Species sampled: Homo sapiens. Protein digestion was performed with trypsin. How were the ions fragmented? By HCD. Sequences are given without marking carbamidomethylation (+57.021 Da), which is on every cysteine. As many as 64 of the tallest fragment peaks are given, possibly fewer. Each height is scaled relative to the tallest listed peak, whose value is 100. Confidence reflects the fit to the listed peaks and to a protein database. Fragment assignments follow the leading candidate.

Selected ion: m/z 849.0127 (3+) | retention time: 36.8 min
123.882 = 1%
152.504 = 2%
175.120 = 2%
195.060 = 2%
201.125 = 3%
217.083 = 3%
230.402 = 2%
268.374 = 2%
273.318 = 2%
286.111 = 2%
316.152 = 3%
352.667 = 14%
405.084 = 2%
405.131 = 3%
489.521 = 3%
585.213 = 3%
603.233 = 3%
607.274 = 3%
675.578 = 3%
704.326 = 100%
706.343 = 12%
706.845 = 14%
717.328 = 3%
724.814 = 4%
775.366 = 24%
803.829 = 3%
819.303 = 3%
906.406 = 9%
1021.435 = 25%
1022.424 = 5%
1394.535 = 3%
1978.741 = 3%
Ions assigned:
y1	175.120
y5	607.274
y6	704.326
y6^2	352.667
y7	775.366
y8	906.406
y9	1021.435
b2	217.083
b6	603.233
b8	819.303
int(SL)	201.125
int(SLD)	316.152
Ranked matches:
  SEGEAESESSDSESLDMAPSDTER (prob. 90%)
Calculated mass: 2543.9929 Da
Precursor error: +9.2 ppm
Measured neutral mass: 2544.016 Da
Order not fixed by the main ion series: S1-E2, G3-E6, S7-E8, S9-L15, S20-E23